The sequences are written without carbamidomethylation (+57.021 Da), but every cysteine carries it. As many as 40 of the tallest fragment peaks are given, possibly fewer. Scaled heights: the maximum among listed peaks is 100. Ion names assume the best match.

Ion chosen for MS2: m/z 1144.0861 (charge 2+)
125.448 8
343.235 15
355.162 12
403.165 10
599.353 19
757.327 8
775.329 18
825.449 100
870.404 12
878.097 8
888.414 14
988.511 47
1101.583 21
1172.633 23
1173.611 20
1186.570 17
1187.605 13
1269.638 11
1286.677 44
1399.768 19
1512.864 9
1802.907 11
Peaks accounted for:
- y3 +PVK, 343.235
- y6 +GQA, 599.353
- y8 +PE, 825.449
- y9 +Y, 988.511
- y11 +AL, 1172.633
- y12 +N, 1286.677
- y13 +I, 1399.768
- b7, 775.329
- b8 +L, 888.414
- b11 +INA, 1186.570
- y12-NH3, 1269.638
- b4-H2O, 355.162
- b7-H2O, 757.327
- b8-H2O, 870.404
- int. LCE, 403.165
Top hit: DGTVLCELINALYPEGQAPVK
ID confidence: good, 90%
PTMs: only the fixed ones
Elemental formula: C101H163N25O33S
Monoisotopic mass: 2286.1566 Da
Error: +0.5 ppm
Matched intensity: 80%
Protein: Transgelin-2 (TAGLN2, P37802)
Residues: 58-78
Measured neutral mass: 2286.158 Da

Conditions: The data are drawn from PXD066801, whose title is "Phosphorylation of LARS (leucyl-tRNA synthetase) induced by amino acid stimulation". The sample was obtained from Homo sapiens. Proteins were cut into peptides with trypsin. Mass spectrometer used: Orbitrap Eclipse.